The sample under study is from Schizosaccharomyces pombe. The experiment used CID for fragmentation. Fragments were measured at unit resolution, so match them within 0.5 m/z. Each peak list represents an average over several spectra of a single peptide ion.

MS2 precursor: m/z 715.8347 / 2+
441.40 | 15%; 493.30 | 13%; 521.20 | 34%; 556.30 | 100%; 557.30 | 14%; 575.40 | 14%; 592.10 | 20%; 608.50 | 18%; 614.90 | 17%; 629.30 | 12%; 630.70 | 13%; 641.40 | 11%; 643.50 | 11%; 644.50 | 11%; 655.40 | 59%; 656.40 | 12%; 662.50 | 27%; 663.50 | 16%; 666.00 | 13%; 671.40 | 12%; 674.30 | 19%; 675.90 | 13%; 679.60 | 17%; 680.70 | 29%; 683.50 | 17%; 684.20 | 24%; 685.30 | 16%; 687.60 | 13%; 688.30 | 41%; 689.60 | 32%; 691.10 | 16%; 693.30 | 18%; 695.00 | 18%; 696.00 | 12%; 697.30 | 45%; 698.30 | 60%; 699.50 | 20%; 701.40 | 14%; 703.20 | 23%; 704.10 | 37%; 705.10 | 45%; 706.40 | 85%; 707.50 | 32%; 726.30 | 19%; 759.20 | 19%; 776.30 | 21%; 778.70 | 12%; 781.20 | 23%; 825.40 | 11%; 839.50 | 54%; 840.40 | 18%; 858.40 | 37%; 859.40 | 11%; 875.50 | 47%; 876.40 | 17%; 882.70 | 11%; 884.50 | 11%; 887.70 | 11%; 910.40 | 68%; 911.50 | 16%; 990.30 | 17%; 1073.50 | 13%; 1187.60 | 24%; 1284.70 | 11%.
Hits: {"DQNYALAVDM(ox)FK": "99%"}
Modifications: oxidation on M10 | Calculated mass: 1429.6548 Da | Explained intensity: 46% | Source protein: Extragenic suppressor of kinetochore protein 1 (ekc1, O74511) | Position in protein: 561-572 | Stretches of unproven order: D1-Q2, M10-F11
Fragment ions:
m/z 441.40: y3
m/z 493.30: a4
m/z 521.20: b4
m/z 556.30: y4
m/z 557.30: y4 13C
m/z 592.10: b5
m/z 655.40: y5
m/z 656.40: y5 13C
m/z 705.10: b6
m/z 706.40: precursor-H2O++
m/z 726.30: y6
m/z 776.30: b7
m/z 839.50: y7
m/z 840.40: y7 13C
m/z 875.50: b8
m/z 876.40: b8 13C
m/z 910.40: y8
m/z 911.50: y8 13C
m/z 990.30: b9
m/z 1073.50: y9
m/z 1187.60: y10
m/z 1284.70: b11